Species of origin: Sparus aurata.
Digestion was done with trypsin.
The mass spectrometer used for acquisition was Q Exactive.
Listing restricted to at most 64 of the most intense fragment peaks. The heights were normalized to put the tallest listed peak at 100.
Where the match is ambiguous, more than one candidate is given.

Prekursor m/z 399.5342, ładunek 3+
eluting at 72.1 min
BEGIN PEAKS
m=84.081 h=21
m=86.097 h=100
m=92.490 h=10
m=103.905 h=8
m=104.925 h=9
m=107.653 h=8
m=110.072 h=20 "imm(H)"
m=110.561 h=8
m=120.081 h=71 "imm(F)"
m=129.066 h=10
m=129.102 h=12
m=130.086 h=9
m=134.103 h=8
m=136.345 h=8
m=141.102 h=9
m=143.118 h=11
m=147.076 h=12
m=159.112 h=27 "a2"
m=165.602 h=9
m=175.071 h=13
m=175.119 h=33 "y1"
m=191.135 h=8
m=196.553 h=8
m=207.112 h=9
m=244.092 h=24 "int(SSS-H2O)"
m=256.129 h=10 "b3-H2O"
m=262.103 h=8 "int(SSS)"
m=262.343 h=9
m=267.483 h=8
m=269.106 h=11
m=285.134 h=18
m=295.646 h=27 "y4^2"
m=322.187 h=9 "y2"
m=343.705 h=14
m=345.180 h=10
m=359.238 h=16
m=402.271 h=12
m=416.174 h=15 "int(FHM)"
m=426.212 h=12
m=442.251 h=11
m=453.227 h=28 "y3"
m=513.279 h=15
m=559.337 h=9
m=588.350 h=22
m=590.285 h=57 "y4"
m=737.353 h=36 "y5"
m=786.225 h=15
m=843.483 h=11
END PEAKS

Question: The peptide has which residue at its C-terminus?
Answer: Arginine, written R.

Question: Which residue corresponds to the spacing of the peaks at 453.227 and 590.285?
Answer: Difference 137.058, in line with histidine (H) (residue mass 137.059).

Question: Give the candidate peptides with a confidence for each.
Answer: VSSSVFHMFR - very strong, 99%

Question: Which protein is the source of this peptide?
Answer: Transmembrane p24 trafficking protein 6 (TMED6, A0A671U725), residues 178 to 187.